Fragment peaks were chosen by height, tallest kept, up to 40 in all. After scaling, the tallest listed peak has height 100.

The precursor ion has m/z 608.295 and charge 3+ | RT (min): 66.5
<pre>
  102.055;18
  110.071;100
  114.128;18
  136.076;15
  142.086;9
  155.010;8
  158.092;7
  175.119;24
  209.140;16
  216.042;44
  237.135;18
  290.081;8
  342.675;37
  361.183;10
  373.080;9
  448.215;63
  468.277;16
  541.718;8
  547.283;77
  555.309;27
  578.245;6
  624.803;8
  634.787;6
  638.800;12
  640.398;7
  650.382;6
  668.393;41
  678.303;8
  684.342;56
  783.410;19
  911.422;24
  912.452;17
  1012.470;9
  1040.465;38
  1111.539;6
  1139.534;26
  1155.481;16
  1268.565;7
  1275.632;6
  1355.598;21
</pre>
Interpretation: [TMTpro]-YSLY[Phospho]EVHVSGER
Posterior probability: 99%
Other possibilities: none
Calculated mass: 1821.8623 Da
Bonds covered: 10 of 11
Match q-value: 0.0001
Ions assigned: 175.12 y_1, 361.18 y_3, 448.22 y_4, 547.28 y_5, 684.34 y_6, 342.68 y_6 2+, 783.41 y_7, 912.45 y_8, 1155.48 y_9, 578.25 y_9 2+, 1268.57 y_10, 634.79 y_10 2+, 1355.60 y_11, 678.30 y_11 2+, 468.28 b_1, 555.31 b_2, 668.39 b_3, 911.42 b_4, 1040.47 b_5, 1139.53 b_6, 638.80 b_7 2+, 158.09 y_1-NH3, 650.38 b_3-H2O, 640.40 a_3, 1012.47 a_5, 1111.54 a_6, 209.14 internal VH-CO, 237.14 internal VH, 373.08 internal Y[Phospho]E, 102.06 immonium E, 110.07 immonium H, 136.08 immonium Y, 216.04 immonium Y(ph)

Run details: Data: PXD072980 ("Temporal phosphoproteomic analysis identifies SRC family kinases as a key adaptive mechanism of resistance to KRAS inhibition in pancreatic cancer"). The origin of the sample is Homo sapiens. Sample details: strain: Panc 04.03; material: pancreatic cancer cells. Proteins were subjected to digestion with trypsin. Acquired on Orbitrap Exploris 480 with HCD.